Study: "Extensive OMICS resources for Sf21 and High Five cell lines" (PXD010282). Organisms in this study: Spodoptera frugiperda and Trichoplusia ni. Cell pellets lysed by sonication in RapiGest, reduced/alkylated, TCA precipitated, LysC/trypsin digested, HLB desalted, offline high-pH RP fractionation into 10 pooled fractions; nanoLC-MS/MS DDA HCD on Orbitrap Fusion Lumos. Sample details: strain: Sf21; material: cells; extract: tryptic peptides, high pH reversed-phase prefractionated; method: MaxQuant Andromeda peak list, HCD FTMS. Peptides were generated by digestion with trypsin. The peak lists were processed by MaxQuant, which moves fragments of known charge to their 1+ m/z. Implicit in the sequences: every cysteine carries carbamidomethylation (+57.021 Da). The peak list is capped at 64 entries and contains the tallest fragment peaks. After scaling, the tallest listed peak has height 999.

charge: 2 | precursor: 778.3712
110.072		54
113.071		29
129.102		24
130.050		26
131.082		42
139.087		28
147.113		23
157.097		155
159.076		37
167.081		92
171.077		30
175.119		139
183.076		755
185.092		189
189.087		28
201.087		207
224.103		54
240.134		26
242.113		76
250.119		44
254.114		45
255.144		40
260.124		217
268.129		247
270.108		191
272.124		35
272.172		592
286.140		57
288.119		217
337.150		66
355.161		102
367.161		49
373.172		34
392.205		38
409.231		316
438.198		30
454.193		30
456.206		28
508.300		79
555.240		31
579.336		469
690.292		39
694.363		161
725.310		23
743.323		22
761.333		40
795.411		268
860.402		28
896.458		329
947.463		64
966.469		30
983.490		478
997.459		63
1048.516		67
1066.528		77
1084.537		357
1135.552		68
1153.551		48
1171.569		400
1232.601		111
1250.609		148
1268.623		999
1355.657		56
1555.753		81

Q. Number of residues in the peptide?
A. It has 15 residues.

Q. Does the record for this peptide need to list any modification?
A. Yes, it has acetylation on the N-terminus.

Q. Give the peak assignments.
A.
y1: 175.119
y2: 272.172
y3: 409.231
y4: 508.300
y5: 579.336
y6: 694.363
y7: 795.411
y8: 896.458
y9: 983.490
y10: 1084.537
y11: 1171.569
y12: 1268.623
y13: 1355.657
b1: 130.050
b2: 201.087
b3: 288.119
b8: 761.333
y2-NH3: 255.144
y3-NH3: 392.205
y9-NH3: 966.469
y10-H2O: 1066.528
y11-H2O: 1153.551
y12-H2O: 1250.609
b2-H2O: 183.076
b3-H2O: 270.108
b4-H2O: 367.161
b5-H2O: 454.193
b6-H2O: 555.240
b8-H2O: 743.323
a3: 260.124
internal AS-CO: 131.082
internal SP-CO: 157.097
internal AS: 159.076
internal SP-H2O: 167.081
internal ST-H2O: 171.077
internal SP: 185.092
internal ST: 189.087
internal SPS-H2O: 254.114
internal PST-H2O: 268.129
internal SPS: 272.124
internal PST: 286.140
internal SPST: 373.172
imm(H): 110.072

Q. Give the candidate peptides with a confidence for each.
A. (ac)-SASPSTSTTDAVHPR - 0.99

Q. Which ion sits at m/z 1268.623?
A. m/z 1268.623 is due to y12, that is, the last 12 residues (PSTSTTDAVHPR), charge 1+.

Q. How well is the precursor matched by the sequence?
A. Referenced to the computed m/z of 778.3710, the error is +0.3 ppm.

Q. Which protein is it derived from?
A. omega-amidase (LOC118274306, A0A2H1VP76, Spodoptera frugiperda), residues 2 to 16.

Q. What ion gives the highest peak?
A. m/z 1268.623 is due to y12, that is, the last 12 residues (PSTSTTDAVHPR), charge 1+.